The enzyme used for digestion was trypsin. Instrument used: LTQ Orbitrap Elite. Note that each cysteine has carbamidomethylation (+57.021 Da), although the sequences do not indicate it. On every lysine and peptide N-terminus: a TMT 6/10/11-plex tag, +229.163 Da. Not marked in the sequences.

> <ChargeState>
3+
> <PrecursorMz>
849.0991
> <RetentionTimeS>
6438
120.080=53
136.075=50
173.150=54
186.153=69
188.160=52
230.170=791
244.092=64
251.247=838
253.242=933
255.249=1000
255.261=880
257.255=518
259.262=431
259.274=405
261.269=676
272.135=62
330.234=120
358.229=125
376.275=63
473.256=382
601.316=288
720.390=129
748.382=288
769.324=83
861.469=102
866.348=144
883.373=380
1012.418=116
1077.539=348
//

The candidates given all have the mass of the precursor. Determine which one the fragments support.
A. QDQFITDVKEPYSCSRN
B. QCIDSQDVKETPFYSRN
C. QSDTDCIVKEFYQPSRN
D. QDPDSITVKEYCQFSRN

Final answer: A, QDQFITDVKEPYSCSRN. Count the b and y ions that match: 8 for A, 1 for B, 2 for C and 2 for D.

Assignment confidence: 99%
Fragment assignments: imm F = 120.080, imm Y = 136.075, intact tag = 230.170, y2-NH3 = 272.135, a1 = 330.234, b1 = 358.229, b2 = 473.256, b3 = 601.316, a4 = 720.390, b4 = 748.382, b5 = 861.469, y7-NH3 = 866.348, y7 = 883.373, y8 = 1012.418, b7 = 1077.539